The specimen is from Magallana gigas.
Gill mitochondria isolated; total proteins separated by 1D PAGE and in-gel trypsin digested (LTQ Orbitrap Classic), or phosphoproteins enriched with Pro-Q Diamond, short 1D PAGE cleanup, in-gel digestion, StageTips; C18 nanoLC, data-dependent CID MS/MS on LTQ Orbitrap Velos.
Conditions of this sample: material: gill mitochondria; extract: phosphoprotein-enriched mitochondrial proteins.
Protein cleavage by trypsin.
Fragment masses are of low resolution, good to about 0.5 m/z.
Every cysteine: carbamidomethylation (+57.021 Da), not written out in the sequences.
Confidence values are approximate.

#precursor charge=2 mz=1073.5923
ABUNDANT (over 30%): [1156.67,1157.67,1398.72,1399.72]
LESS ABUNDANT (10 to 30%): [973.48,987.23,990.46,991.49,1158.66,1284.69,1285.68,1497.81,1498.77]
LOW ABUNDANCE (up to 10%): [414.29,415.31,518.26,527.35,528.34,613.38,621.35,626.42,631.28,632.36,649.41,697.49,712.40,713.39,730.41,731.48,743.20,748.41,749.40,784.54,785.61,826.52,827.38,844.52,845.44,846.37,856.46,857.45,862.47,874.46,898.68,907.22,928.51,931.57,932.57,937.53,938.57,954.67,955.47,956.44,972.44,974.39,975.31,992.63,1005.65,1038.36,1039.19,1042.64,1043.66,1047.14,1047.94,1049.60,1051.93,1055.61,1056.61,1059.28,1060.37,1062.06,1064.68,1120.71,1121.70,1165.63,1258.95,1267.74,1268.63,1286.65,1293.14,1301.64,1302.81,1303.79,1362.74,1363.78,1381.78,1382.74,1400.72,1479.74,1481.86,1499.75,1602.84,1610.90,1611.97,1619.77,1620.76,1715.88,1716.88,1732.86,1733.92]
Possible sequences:
  WFTTLVNQPQFSAVIGPLK (0.99)
Calculated mass: 2145.1623 Da
Precursor error: +3.6 ppm
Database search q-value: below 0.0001
Measured neutral mass: 2145.170 Da
Stretches of unproven order: W1-T4, P9-Q10, G16-K19
Fragment ions: 1156.67 y11; 1157.67 y11 13C; 1398.72 y13; 1399.72 y13 13C; 1497.81 y14; 990.46 b8; 1498.77 y14 13C; 973.48 b8-NH3; 1284.69 y12; 991.49 b8 13C; 1285.68 y12 13C; 414.29 y4; 527.35 y5; 748.41 b6; 1732.86 b15; 972.44 b8-H2O; 1733.92 b15 13C; 730.41 b6-H2O; 784.54 y8; 974.39 b8-NH3 13C; 626.42 y6; 1619.77 b14; 1042.64 y10-NH3; 697.49 y7; 631.28 b5-H2O; 1610.90 y15; 649.41 b5; 845.44 b7-NH3; 1715.88 b15-NH3; 862.47 b7; 528.34 y5 13C; 731.48 b6-H2O 13C; 1267.74 y12-NH3; 621.35 a5; 1611.97 y15 13C; 1716.88 b15-NH3 13C; 1043.66 y10-NH3 13C; 1381.78 y13-NH3; 931.57 y9; 1382.74 y13-NH3 13C; 785.61 y8 13C; 1362.74 b11; 1602.84 b14-NH3; 1620.76 b14 13C; 632.36 b5-H2O 13C; 846.37 b7-NH3 13C; 1268.63 y12-NH3 13C; 1479.74 y14-H2O; 518.26 b4-H2O